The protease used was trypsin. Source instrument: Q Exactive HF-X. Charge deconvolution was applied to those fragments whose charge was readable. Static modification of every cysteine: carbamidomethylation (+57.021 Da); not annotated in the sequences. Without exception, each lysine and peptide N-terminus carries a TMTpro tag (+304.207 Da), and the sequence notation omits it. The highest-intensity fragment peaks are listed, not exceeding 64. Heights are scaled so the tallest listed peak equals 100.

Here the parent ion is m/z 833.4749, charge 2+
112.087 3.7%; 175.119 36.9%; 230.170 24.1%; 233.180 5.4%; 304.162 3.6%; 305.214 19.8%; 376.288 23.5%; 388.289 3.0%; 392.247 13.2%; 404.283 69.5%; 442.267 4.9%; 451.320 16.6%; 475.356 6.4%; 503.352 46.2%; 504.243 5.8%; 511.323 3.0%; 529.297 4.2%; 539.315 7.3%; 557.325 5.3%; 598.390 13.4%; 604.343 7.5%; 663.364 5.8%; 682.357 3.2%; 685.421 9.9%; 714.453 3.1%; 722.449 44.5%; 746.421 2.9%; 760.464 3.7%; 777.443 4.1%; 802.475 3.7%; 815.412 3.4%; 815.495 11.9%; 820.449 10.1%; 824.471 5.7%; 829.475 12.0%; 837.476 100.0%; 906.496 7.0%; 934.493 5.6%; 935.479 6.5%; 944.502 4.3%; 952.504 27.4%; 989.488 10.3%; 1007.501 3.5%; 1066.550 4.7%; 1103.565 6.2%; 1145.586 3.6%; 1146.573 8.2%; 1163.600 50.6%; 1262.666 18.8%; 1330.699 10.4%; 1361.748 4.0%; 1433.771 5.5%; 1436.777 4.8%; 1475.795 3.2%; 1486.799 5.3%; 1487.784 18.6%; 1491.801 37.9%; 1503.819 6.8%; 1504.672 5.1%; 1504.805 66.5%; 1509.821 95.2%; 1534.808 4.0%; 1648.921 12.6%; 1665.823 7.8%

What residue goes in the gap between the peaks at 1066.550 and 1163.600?
Observed 97.050, residue mass 97.053, matched to proline (P).

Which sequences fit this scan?
VVPNN(deam)DKDR, probability 99%

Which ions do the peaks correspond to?
112.087 R-NH3 immonium, 175.119 y(1), 305.214 tag ion, 376.288 a(1), 404.283 b(1), 475.356 a(2), 503.352 b(2), 663.364 internal-N(deam)DK, 714.453 b(4), 722.449 y(3), 746.421 b(8)++, 820.449 y(4)-NH3, 824.471 precursor-H2O++, 829.475 b(5), 837.476 y(4), 934.493 y(5)-H2O, 935.479 y(5)-NH3, 944.502 b(6), 952.504 y(5), 989.488 internal-PNN(deam)DKD, 1066.550 y(6), 1145.586 y(7)-H2O, 1146.573 y(7)-NH3, 1163.600 y(7), 1262.666 y(8)

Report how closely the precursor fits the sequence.
The computed m/z is 833.4744; the error is therefore +0.6 ppm.

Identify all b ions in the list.
b1, b2, b4, b5, b6 and b8.

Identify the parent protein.
Filamin-C (FLNC, Q14315), residues 326 to 334.